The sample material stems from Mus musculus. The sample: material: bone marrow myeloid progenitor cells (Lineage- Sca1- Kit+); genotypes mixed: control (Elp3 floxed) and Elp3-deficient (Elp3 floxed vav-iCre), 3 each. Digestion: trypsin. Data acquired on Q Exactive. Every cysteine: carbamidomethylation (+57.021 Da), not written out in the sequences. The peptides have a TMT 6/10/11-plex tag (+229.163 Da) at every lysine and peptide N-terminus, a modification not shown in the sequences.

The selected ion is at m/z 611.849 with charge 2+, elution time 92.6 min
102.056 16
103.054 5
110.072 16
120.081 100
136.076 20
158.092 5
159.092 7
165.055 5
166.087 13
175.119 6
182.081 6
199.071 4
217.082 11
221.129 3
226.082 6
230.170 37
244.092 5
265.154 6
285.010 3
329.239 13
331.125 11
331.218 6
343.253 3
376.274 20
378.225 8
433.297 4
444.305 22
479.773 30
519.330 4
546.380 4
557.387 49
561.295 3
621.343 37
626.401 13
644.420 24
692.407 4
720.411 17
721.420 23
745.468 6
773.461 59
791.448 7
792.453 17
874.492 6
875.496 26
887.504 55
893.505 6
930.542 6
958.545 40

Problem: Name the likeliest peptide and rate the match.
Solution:
1) TLISENAVF: very high, 99%

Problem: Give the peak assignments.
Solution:
ion	m/z
immonium F	120.081
b5	773.461
b6	887.504
b3	557.387
b7	958.545
whole tag	230.170
b4	644.420
b2	444.305
immonium E	102.056
y1	166.087
b4-H2O	626.401
int SE	217.082
int SEN	331.125
y2	265.154
a7	930.542
b1	331.218
a5	745.468
int EN-H2O	226.082
int EN	244.092
int SE-H2O	199.071

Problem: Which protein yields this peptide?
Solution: Leucine--tRNA ligase, cytoplasmic (Lars1, Q8BMJ2), residues 1141 to 1149.

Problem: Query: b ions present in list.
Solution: b1, b2, b3, b4, b5, b6 and b7.

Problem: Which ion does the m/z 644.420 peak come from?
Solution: The ion b4 accounts for m/z 644.420: the first 4 residues (TLIS), charge 1+.

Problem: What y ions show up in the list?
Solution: y1 and y2.